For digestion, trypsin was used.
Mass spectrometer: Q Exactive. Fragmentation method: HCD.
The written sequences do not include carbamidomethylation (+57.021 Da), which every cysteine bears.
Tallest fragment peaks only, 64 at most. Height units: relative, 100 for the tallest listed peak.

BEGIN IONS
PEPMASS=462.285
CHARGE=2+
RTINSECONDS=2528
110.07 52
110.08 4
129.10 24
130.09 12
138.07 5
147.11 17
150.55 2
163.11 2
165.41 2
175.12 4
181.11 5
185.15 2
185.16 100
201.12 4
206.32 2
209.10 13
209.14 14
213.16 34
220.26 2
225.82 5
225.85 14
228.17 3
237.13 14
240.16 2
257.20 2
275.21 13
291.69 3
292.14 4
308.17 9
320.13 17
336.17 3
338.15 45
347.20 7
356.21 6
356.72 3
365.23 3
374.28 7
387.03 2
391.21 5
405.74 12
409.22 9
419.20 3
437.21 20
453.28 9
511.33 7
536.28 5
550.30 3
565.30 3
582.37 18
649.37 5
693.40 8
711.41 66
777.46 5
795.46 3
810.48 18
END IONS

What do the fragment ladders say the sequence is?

Neutral precursor mass: 922.555 Da, from m/z 462.285 at charge 2+.

Reading from the C-terminal end, the y series starts at water plus a proton (19.018):
y1 147.11: +128.09 = K
y2 275.21: +128.10 = K
y3 374.28: +99.07 = V
y4 511.33: +137.05 = H
y5 582.37: +71.04 = A
y6 711.41: +129.04 = E
y7 810.48: +99.07 = V
From: last y ion; to: whole peptide (MH+); difference: 113.08 = L/I

b series, read from the N-terminus, starting from a proton (1.007):
b2 213.16: +212.15 = a gap that could be L/I + V
b(n) 550.30: +337.14 = an open gap
b(n) 649.37: +99.07 = V
b(n) 777.46: +128.09 = K
Going from the last b ion to the whole peptide (MH+ minus water): 128.09 = K

LVEAHVKK is the matched peptide, and its calculated mass is 922.560 Da. Note that the steps do not separate L from I.

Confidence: very high, 99%
Matched peaks: immonium H = 110.07, y1-H2O = 129.10, y1-NH3 = 130.09, y1 = 147.11, int. AH-CO = 181.11, a2 = 185.16, int. AH = 209.10, int. HV-CO = 209.14, b2 = 213.16, int. VK = 228.17, int. HV = 237.13, y2-H2O = 257.20, y2 = 275.21, y5++ = 291.69, int. AHV = 308.17, int. EAH-H2O = 320.13, int. EAH = 338.15, y6-H2O++ = 347.20, y6++ = 356.21, int. HVK = 365.23, y3 = 374.28, y7++ = 405.74, int. VEAH = 437.21, precursor-H2O++ = 453.28, y4 = 511.33, b5 = 550.30, y5 = 582.37, b6 = 649.37, y6-H2O = 693.40, y6 = 711.41, b7 = 777.46, y7 = 810.48